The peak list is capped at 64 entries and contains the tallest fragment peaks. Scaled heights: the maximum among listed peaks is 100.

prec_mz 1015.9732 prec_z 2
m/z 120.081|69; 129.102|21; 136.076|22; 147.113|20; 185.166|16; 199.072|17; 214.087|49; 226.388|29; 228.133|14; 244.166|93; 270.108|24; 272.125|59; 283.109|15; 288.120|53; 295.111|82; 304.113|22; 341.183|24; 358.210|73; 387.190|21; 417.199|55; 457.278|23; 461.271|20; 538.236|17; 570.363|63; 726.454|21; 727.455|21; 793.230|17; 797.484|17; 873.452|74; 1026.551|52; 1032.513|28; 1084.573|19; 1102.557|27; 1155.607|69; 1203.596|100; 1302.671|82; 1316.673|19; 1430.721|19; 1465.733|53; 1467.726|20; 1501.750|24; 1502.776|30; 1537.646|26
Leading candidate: DGVFM(ox)YFEDNAGVIVNPK
Probability correct: 0.90
Lower-ranked matches: none close
Mods: oxidation on M5
Calculated monoisotopic mass: 2029.9455 Da
Error: -6.7 ppm
Share of listed intensity explained: 53%
Bonds covered: 12 of 17
Neutral mass: 2029.932 Da
Residues whose order the peaks leave open: D1-V3, F4-M5, D9-N10, G12-V13
Fragment matches: imm F 120.081, y1-H2O 129.102, imm Y 136.076, y1 147.113, internal-AGV 228.133, y2 244.166, b3 272.125, internal-FM(ox) 295.111, y3-NH3 341.183, y3 358.210, y4 457.278, y5 570.363, y7 726.454, y8 797.484, y10 1026.551, y11 1155.607, y12 1302.671, y13 1465.733

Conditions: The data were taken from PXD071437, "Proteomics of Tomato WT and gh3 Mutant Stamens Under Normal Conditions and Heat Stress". In terms of species, the sample is from Solanum lycopersicum. Recorded for this sample: strain: Micro-Tom; material: stamens from 10 mm floral buds. Digest: trypsin. MS instrument: Q Exactive.